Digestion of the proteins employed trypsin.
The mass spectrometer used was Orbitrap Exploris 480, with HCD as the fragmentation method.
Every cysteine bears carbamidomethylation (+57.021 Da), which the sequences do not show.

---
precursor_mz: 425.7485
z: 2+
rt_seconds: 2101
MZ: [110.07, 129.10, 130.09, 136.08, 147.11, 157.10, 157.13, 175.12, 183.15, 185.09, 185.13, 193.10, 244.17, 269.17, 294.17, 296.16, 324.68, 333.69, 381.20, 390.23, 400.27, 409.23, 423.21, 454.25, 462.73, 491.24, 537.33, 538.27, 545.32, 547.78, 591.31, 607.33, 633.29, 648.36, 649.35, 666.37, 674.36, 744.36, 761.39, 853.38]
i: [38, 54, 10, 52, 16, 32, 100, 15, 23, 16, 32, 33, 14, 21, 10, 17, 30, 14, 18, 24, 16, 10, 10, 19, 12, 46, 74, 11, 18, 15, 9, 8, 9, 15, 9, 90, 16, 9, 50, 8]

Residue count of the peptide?
Peptide length = 7 residues.

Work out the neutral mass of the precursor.
Neutral mass = 2 × (m/z − 1.00728) = 849.482 Da.

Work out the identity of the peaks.
147.11	y1
244.17	y2
400.27	y3
537.33	y4
269.17	y4 2+
666.37	y5
333.69	y5 2+
390.23	y6 2+
185.13	b2
607.33	b5
129.10	y1-H2O
130.09	y1-NH3
648.36	y5-H2O
649.35	y5-NH3
324.68	y5-H2O 2+
296.16	b3-H2O
157.13	a2
294.17	internal HR
423.21	internal EHR
110.07	imm. H

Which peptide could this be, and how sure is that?
* ALEHRPK: near certain, 99%

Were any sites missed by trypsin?
No missed cleavages.

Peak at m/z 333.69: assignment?
The ion at m/z 333.69 is y5 2+, corresponding to the last 5 residues (EHRPK), charge 2+.

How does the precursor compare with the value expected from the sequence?
That is an error of +0.4 ppm, since the calculated m/z is 425.7483.